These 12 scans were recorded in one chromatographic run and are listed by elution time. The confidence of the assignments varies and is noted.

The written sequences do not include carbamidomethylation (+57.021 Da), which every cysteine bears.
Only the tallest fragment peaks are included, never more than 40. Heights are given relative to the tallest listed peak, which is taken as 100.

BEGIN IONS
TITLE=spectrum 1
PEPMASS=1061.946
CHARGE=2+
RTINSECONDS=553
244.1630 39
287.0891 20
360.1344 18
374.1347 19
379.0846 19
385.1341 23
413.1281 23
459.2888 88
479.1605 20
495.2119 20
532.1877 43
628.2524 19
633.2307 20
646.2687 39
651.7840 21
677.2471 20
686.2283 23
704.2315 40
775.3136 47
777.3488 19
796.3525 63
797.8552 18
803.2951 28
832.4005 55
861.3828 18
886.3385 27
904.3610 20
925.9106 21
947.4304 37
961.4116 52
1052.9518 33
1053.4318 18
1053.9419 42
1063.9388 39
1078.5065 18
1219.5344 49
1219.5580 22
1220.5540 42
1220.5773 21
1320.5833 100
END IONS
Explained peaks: 244.1630 is y2 +PK, 459.2888 is y4 +SK, 832.4005 is y7 +EED, 947.4304 is y8 +D, 1219.5344 is y11 +GSQ, 1320.5833 is y12 +T, 796.3525 is y15++ +DGV, 532.1877 is b5, 704.2315 is b7 +DG, 803.2951 is b8 +V, 651.7840 is y12-H2O++, 385.1341 is b4-H2O, 686.2283 is b7-H2O, 886.3385 is b9-H2O, 1053.4318 is precursor-NH3++, 1053.9419 is precursor-NH3++ iso1
First choice: SDAEEDGVTGSQDEEDSKPK
Assignment confidence: high

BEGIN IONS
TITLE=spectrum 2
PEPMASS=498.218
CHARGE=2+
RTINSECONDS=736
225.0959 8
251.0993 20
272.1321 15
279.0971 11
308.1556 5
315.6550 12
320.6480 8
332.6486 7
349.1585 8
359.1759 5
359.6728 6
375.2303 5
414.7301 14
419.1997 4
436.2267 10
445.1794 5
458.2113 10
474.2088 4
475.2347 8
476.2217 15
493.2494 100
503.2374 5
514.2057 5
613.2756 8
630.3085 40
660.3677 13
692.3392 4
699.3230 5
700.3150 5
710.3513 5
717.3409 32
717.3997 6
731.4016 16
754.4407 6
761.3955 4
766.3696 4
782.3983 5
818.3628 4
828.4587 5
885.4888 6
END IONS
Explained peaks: 436.2267 is y4, 493.2494 is y5 +G, 630.3085 is y6 +H, 315.6550 is y6++, 717.3409 is y7 +S, 359.1759 is y7++, 279.0971 is b2 +DY, 272.1321 is y3-NH3, 419.1997 is y4-NH3, 476.2217 is y5-NH3, 613.2756 is y6-NH3, 699.3230 is y7-H2O, 700.3150 is y7-NH3, 251.0993 is a2, 225.0959 is internal-SH, 445.1794 is internal-YSHG
First choice: DYSHGFGGR
Assignment confidence: very high

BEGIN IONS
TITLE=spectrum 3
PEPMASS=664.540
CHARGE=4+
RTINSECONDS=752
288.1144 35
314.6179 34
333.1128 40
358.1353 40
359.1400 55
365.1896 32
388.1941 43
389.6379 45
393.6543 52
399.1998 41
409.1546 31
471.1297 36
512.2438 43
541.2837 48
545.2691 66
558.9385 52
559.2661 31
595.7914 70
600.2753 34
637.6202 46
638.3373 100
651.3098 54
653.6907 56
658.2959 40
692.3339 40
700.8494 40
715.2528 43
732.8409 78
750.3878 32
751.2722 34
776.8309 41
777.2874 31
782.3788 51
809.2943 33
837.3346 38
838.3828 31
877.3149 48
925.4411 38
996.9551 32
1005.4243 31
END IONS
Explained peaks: 541.2837 is y4, 638.3373 is y5 +P, 732.8409 is y12++, 782.3788 is y13++ +V, 925.4411 is y16++ +ASQ, 877.3149 is b7
First choice: WSDEQCASQVM(ox)QTGQQHPQTHR
Assignment confidence: high

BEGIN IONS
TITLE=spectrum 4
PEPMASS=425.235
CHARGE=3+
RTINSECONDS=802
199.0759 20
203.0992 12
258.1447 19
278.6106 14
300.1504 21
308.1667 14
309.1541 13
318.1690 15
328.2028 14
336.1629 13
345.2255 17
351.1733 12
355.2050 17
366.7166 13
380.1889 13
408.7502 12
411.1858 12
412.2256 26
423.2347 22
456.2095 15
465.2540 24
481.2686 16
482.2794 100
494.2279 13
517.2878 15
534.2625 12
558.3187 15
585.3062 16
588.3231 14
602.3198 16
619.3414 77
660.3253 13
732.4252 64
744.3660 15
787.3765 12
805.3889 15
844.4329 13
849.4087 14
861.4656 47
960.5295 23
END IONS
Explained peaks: 345.2255 is y3 +GIR, 482.2794 is y4 +H, 619.3414 is y5 +H, 732.4252 is y6 +I, 366.7166 is y6++, 861.4656 is y7 +E, 960.5295 is y8 +V, 465.2540 is b8++, 328.2028 is y3-NH3, 602.3198 is y5-NH3, 844.4329 is y7-NH3
First choice: LEAVEIHHGIR
Assignment confidence: very high

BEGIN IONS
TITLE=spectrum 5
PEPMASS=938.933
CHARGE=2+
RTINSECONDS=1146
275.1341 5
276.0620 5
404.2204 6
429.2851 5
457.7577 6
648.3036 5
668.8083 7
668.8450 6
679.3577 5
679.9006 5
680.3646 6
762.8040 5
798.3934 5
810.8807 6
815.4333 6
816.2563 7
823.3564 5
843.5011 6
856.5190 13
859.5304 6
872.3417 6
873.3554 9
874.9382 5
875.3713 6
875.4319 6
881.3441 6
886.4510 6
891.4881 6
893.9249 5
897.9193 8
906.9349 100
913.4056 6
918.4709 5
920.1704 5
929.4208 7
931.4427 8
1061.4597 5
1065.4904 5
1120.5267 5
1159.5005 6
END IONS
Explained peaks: 872.3417 is y7, 1120.5267 is b10, 906.9349 is precursor-CH4SO++
First choice: KLLM(ox)M(ox)AGIDDCYTSAR
Assignment confidence: low

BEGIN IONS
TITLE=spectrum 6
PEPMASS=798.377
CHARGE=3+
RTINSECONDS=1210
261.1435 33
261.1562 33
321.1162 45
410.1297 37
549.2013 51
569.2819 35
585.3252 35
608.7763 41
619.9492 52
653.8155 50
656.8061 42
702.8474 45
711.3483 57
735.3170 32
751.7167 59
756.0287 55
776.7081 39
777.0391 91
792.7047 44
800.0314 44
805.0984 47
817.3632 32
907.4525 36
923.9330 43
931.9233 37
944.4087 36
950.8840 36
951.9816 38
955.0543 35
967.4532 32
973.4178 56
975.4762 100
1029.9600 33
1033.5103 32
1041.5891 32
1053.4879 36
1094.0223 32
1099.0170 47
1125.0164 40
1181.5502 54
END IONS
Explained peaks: 261.1562 is y2 +NK, 907.4525 is y7, 569.2819 is y9++ +TE, 711.3483 is y12++ +IGN, 975.4762 is y17++, 817.3632 is b16++, 702.8474 is y12-NH3++, 735.3170 is b15-NH3++, 777.0391 is precursor-CH4SO+++, 792.7047 is precursor-NH3+++
First choice: GAAEDGDKLDIGNTEM(ox)KLEENK
Assignment confidence: high

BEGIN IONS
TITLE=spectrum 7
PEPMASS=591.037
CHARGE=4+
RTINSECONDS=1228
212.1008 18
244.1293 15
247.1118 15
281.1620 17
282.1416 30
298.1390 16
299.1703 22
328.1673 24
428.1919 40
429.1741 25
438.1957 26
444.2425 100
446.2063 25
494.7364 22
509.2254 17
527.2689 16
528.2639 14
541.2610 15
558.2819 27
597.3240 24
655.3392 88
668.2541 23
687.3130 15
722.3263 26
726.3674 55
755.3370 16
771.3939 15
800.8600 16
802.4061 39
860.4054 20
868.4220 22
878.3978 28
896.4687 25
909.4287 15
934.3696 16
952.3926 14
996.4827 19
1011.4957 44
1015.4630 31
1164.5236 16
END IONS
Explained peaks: 444.2425 is y4, 558.2819 is y5 +N, 655.3392 is y6 +P, 802.4061 is y7 +F, 860.4054 is y15++, 299.1703 is b3 +QAV, 446.2063 is b4 +M(ox), 541.2610 is y5-NH3, 281.1620 is b3-H2O, 282.1416 is b3-NH3, 428.1919 is b4-H2O, 429.1741 is b4-NH3, 212.1008 is internal-PN, 247.1118 is internal-VM(ox), 298.1390 is internal-PEA, 438.1957 is internal-PNPE
First choice: QAVM(ox)VPLGQHSEEHFPNPEAK
Assignment confidence: high

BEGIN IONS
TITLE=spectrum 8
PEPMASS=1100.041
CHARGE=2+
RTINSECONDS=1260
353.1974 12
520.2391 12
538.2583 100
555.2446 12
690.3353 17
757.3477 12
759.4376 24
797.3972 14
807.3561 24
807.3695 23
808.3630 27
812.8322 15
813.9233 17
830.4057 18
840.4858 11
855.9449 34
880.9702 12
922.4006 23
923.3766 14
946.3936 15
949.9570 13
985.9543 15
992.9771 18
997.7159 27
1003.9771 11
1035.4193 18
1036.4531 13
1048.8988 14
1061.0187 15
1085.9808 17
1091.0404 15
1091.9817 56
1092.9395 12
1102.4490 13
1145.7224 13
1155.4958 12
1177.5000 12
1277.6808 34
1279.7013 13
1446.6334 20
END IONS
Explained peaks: 1277.6808 is y12, 992.9771 is y19++, 538.2583 is b5, 807.3695 is b8 +PGD, 922.4006 is b9 +D, 1177.5000 is b12 +PGT, 1003.9771 is b20-H2O++, 1091.0404 is precursor-H2O++
First choice: TLHADPGDDPGTPNPSPEIIR
Assignment confidence: high

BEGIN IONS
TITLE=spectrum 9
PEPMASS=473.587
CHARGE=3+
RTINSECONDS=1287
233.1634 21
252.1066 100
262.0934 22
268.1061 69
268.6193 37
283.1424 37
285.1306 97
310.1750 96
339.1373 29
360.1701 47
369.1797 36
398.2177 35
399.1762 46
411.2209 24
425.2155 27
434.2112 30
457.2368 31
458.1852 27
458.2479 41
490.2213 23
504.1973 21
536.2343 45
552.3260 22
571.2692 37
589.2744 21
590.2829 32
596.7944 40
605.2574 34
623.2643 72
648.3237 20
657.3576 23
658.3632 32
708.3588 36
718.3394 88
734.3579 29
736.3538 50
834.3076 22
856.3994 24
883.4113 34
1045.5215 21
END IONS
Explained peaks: 310.1750 is y2 +YK, 457.2368 is y3 +F, 657.3576 is y5 +SI, 1045.5215 is y8 +HNH, 596.7944 is y9++ +F, 425.2155 is b7++
First choice: LIFHNHSIFYK
Assignment confidence: very high

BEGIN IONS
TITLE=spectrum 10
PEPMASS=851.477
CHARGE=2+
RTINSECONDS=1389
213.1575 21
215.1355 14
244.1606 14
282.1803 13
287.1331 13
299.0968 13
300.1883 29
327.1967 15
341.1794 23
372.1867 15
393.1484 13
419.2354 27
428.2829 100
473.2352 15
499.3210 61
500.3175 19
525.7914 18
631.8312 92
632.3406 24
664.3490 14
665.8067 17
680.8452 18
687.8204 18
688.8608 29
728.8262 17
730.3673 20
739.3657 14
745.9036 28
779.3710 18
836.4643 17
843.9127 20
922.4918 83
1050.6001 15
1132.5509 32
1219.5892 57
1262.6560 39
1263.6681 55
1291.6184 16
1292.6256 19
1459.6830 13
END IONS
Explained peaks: 922.4918 is y7, 1050.6001 is y8 +K, 525.7914 is y8++, 1262.6560 is y10 +PD, 631.8312 is y10++, 688.8608 is y11++ +N, 213.1575 is b2 +IV, 341.1794 is internal-PDK, 1263.6681 is y10 iso1
First choice: IVLNPDKPVVEWHR
Assignment confidence: high

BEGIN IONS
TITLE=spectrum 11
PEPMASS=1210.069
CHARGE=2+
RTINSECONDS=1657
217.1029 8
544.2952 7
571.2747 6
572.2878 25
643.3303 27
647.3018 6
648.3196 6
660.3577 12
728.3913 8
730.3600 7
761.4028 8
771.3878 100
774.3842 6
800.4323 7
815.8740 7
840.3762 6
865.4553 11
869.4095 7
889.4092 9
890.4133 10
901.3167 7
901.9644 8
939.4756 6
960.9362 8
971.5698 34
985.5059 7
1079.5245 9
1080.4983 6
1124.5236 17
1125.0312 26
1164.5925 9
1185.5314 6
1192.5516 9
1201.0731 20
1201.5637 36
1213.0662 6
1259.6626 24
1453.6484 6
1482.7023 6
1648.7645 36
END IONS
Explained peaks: 647.3018 is y5, 1079.5245 is y9, 1648.7645 is y15, 572.2878 is b5, 643.3303 is b6 +A, 771.3878 is b7 +Q, 939.4756 is b9 +PA, 815.8740 is y15-H2O++, 544.2952 is a5, 1201.0731 is precursor-H2O++, 1201.5637 is precursor-NH3++
First choice: LTEDLAQPADATNGDFLSQQER
Assignment confidence: high

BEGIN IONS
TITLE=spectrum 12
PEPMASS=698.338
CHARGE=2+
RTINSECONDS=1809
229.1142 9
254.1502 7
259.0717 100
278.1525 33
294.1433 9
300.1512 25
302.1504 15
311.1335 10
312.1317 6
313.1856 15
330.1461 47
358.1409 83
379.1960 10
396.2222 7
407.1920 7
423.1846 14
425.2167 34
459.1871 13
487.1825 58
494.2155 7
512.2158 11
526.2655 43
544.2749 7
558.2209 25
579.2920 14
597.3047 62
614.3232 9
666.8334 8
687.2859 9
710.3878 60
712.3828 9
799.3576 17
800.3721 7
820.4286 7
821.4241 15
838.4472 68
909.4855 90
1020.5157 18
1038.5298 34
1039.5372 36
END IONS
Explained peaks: 278.1525 is y2 +MK, 425.2167 is y3 +F, 526.2655 is y4 +T, 597.3047 is y5 +A, 710.3878 is y6 +L, 838.4472 is y7 +Q, 909.4855 is y8 +A, 1038.5298 is y9 +E, 259.0717 is b2 +(pyro)-QM(ox), 358.1409 is b3 +V, 487.1825 is b4 +E, 558.2209 is b5 +A, 799.3576 is b7 +QL, 579.2920 is y5-H2O, 820.4286 is y7-H2O, 821.4241 is y7-NH3, 1020.5157 is y9-H2O, 294.1433 is b3-CH4SO, 423.1846 is b4-CH4SO, 330.1461 is a3, 459.1871 is a4, 313.1856 is internal-AQL, 1039.5372 is y9 iso1
First choice: (pyro)-QM(ox)VEAQLATFMK
Assignment confidence: very high

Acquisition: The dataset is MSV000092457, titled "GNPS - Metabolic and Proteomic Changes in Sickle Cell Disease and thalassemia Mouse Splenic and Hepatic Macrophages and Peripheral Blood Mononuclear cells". The sample analysed here came from Mus musculus. Sample details: material: spleen macrophages; health: beta-thalassemia; genotype: Hbbth3/+ (heterozygous beta1/beta2 globin deletion). Cleavage enzyme: trypsin. Mass spectrometer used: timsTOF Pro 2.